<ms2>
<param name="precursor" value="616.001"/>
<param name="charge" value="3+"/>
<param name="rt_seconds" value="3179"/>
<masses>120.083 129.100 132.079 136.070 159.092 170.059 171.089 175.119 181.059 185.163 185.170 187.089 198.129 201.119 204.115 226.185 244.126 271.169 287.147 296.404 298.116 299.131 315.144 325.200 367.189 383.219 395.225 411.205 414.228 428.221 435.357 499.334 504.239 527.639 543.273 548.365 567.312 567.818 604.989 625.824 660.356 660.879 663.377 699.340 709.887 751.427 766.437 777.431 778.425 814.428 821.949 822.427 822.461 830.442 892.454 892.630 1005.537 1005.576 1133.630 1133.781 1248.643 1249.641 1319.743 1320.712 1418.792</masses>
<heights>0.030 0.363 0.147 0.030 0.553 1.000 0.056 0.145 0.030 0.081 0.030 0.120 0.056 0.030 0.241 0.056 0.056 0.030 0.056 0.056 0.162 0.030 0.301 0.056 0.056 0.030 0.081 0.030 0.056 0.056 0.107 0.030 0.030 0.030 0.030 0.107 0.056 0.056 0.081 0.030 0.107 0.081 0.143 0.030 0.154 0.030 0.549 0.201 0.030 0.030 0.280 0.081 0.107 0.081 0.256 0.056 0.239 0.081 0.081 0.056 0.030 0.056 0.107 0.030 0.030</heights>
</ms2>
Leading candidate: WQLVADKIDNDLFIR (secure, 99%)
PTMs: none | Monoisotopic mass: 1844.9785 Da | Precursor neutral mass: 1844.981 Da
Marked peaks:
| m/z | ion |
|---|---|
| 159.092 | imm(W) |
| 766.437 | y(13)++ |
| 315.144 | b(2) |
| 821.949 | y(14)-NH3++ |
| 892.454 | y(7) |
| 1005.537 | y(8) |
| 777.431 | y(6) |
| 298.116 | b(2)-NH3 |
| 709.887 | y(12)++ |
| 175.119 | y(1) |
| 663.377 | y(5) |
| 548.365 | y(4) |
| 660.356 | y(11)++ |
| 822.461 | y(14)-NH3++ iso1 |
| 1319.743 | y(11) |
| 830.442 | y(14)++ |
| 1133.630 | y(9) |
| 244.126 | int DK |
| 287.147 | a(2) |
| 428.221 | b(3) |
| 567.312 | y(9)++ |
| 567.818 | y(9)++ iso1 |
| 120.083 | imm(F) |
| 271.169 | y(2)-NH3 |
| 411.205 | b(3)-NH3 |
| 778.425 | y(6) iso1 |
| 1248.643 | y(10) |
| 1418.792 | y(12) |

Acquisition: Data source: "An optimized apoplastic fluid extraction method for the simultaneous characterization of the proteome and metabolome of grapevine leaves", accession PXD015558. The analysed material came from Vitis vinifera. Sample conditions: material: leaf apoplastic fluid; extract: apoplastic proteins, methanol/ammonium acetate precipitated, in-gel trypsin digest. The digest was prepared with trypsin. Instrument of acquisition: TripleTOF 6600.